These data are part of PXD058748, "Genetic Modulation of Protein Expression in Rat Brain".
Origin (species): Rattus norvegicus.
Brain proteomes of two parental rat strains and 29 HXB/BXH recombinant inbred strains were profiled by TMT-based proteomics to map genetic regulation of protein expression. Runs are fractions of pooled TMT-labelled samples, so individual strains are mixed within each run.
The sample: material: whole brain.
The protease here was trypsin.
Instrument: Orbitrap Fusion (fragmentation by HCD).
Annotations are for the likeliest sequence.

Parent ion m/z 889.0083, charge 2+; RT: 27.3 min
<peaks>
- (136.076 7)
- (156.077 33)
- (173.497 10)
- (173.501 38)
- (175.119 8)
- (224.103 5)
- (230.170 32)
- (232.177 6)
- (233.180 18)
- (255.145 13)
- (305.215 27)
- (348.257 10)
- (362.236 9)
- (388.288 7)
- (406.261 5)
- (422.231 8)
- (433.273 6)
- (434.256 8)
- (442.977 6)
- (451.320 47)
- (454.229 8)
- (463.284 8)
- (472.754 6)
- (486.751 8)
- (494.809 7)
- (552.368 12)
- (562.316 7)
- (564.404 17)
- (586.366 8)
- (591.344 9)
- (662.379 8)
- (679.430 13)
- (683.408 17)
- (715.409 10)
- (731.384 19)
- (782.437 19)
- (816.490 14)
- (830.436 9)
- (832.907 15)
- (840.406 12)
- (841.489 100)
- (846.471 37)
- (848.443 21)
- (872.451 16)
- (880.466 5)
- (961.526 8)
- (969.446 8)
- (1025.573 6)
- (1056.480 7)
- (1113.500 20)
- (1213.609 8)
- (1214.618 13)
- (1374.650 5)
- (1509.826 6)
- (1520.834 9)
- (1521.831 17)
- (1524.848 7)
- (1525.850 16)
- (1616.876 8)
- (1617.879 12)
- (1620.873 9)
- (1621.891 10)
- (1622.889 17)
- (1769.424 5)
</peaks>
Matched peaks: 451.320 is y1; 564.404 is y2; 679.430 is y3; 816.490 is y4; 362.236 is b1; 463.284 is b2; 591.344 is b3; 662.379 is b4; 848.443 is b6; 961.526 is b7; 1213.609 is b9; 830.436 is b6-H2O; 305.215 is intact tag
First choice: (+304.21)-GTQAGEIHDLK(+304.21)
Chance of being right: 0.99
PTMs: a TMTpro tag on the N-terminus and a TMTpro tag on K11
Mass error: -0.4 ppm
Matched intensity: 22%
Cleavages seen: 9 of 10
Protein's organism: Rattus norvegicus
Measured neutral mass: 1776.002 Da